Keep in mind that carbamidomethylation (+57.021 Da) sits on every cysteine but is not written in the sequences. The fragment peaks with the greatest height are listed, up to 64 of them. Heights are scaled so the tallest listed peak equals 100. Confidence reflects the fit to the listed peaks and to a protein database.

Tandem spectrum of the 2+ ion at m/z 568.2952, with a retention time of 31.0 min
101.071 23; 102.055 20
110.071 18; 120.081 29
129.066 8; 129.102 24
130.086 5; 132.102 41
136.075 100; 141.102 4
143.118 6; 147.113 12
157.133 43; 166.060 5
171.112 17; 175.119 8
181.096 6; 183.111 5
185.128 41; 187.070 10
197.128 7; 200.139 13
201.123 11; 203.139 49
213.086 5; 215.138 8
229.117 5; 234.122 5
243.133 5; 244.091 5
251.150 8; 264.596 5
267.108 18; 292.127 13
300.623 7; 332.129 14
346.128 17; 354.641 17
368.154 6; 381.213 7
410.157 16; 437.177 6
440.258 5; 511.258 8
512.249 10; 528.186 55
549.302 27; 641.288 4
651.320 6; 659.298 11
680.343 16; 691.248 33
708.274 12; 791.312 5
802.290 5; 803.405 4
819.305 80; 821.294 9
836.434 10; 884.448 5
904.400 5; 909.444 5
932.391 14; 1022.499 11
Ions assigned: 147.113 -> y1; 381.213 -> y3; 549.302 -> y5; 680.343 -> y6; 836.434 -> y8; 1022.499 -> y10; 171.112 -> b2; 129.102 -> y1-18; 130.086 -> y1-17; 143.118 -> a2; 102.055 -> imm. E; 120.081 -> imm. F
First choice: LGEGVMPASFK
Match confidence: very likely
Runners-up: n/a
Modifications: none
Neutral mass: 1134.576 Da

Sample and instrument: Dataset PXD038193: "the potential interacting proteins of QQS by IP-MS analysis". Sample source (organism): Arabidopsis thaliana. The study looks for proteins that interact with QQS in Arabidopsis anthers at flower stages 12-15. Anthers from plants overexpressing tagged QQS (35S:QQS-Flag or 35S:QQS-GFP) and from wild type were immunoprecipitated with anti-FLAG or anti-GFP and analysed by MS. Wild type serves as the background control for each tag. Proteins were cut into peptides with trypsin. Instrument used: LTQ. Fragmentation used: HCD.